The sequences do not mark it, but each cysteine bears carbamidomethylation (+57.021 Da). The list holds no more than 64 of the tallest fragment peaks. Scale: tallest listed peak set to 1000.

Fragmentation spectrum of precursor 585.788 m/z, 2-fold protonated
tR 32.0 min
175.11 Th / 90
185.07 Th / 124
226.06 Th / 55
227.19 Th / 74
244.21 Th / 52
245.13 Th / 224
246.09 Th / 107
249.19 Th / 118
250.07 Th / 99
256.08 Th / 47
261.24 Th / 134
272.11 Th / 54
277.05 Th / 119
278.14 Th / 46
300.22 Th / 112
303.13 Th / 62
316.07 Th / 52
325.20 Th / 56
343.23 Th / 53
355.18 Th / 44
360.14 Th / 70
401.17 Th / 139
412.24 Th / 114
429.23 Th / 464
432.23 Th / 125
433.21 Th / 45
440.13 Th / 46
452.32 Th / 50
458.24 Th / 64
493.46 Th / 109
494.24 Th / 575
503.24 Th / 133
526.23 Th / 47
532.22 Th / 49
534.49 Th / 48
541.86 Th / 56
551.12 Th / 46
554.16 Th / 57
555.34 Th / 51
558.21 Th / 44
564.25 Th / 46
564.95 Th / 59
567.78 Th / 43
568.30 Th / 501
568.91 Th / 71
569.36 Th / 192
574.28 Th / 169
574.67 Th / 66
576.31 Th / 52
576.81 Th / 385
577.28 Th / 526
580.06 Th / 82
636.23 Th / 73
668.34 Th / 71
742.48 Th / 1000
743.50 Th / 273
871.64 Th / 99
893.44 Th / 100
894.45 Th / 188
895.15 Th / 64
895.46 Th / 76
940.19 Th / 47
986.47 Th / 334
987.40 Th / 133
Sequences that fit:
  LADEPAAAEGAR | confident
Modifications: none; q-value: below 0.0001; From protein: WW domain-containing protein (AB1Y20_023144, A0AB34JDW2); Residues: 953-964; Residues whose order the peaks leave open: L1-A2, G10-A11
Explained peaks:
175.11 Th / 90 "y1"
185.07 Th / 124 "b2"
226.06 Th / 55 "?"
227.19 Th / 74 "?"
244.21 Th / 52 "?"
245.13 Th / 224 "?"
246.09 Th / 107 "?"
249.19 Th / 118 "?"
250.07 Th / 99 "?"
256.08 Th / 47 "?"
261.24 Th / 134 "?"
272.11 Th / 54 "a3"
277.05 Th / 119 "?"
278.14 Th / 46 "?"
300.22 Th / 112 "b3"
303.13 Th / 62 "y3"
316.07 Th / 52 "?"
325.20 Th / 56 "?"
343.23 Th / 53 "?"
355.18 Th / 44 "?"
360.14 Th / 70 "?"
401.17 Th / 139 "a4"
412.24 Th / 114 "?"
429.23 Th / 464 "b4"
432.23 Th / 125 "y4"
433.21 Th / 45 "y4 isotope"
440.13 Th / 46 "?"
452.32 Th / 50 "?"
458.24 Th / 64 "?"
493.46 Th / 109 "?"
494.24 Th / 575 "?"
503.24 Th / 133 "y5"
526.23 Th / 47 "b5"
532.22 Th / 49 "?"
534.49 Th / 48 "?"
541.86 Th / 56 "?"
551.12 Th / 46 "?"
554.16 Th / 57 "?"
555.34 Th / 51 "?"
558.21 Th / 44 "?"
564.25 Th / 46 "?"
564.95 Th / 59 "?"
567.78 Th / 43 "?"
568.30 Th / 501 "?"
568.91 Th / 71 "?"
569.36 Th / 192 "?"
574.28 Th / 169 "y6"
574.67 Th / 66 "?"
576.31 Th / 52 "?"
576.81 Th / 385 "?"
577.28 Th / 526 "precursor-H2O++"
580.06 Th / 82 "?"
636.23 Th / 73 "?"
668.34 Th / 71 "b7"
742.48 Th / 1000 "y8"
743.50 Th / 273 "y8 isotope"
871.64 Th / 99 "?"
893.44 Th / 100 "?"
894.45 Th / 188 "?"
895.15 Th / 64 "?"
895.46 Th / 76 "?"
940.19 Th / 47 "?"
986.47 Th / 334 "y10"
987.40 Th / 133 "y10 isotope"

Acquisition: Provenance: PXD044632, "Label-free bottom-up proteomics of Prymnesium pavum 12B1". Organism(s): Prymnesium parvum. Sample conditions: strain: 12B1; material: lyophilized cell pellet; extract: tryptic peptides (urea/SDS lysate). The proteins were cleaved with trypsin. Spectra from Orbitrap Fusion, fragmentation method CID. Fragments were measured at unit resolution, so match them within 0.5 m/z.